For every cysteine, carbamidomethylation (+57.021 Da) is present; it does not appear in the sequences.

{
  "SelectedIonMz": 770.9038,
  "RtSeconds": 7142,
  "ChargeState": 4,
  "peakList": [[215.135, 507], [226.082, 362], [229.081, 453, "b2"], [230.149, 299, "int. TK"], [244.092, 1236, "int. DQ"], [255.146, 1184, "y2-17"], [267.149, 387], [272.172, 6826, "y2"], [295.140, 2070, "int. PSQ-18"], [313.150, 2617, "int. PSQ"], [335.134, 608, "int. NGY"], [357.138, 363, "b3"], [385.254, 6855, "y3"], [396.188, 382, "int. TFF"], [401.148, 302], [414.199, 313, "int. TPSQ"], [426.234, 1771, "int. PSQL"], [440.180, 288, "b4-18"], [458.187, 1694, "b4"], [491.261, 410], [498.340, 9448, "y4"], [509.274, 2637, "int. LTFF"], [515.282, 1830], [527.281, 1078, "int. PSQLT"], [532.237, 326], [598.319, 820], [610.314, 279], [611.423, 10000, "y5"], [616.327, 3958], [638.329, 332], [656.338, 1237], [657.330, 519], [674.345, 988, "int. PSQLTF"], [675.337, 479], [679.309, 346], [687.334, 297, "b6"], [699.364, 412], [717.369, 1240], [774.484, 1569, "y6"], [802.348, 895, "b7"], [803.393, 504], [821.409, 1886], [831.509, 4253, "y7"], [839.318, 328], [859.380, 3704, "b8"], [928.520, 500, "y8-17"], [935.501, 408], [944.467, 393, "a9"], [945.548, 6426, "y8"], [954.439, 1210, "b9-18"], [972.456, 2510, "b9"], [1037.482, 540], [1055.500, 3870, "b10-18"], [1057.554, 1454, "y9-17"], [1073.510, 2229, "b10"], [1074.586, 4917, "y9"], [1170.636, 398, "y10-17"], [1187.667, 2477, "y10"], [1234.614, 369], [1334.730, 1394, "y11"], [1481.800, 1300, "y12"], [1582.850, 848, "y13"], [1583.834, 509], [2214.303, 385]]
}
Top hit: [Acetyl]-ADQTKTDGLTPSQLTFFLENGYLIIPR (99%)
PTMs: acetylation on the N-terminus; Molecular formula: C140H218N34O44; Calculated monoisotopic mass: 3079.5866 Da; Explained intensity: 83%; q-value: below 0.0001; Protein: Phytanoyl-CoA dioxygenase (SMACR_04372, A0A8S8ZDE0); Location: 2-28; Organism: Sordaria macrospora

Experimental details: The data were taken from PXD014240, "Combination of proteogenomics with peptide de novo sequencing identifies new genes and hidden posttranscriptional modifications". Material from Sordaria macrospora was analysed. Recorded for this sample: strain: R19027 (wild type); genotype: wild type; genome: PRJNA391581; material: mycelium; time: 7 days; medium: BMM liquid medium; method: trypsin digestion, pH 8. The digest was prepared with trypsin.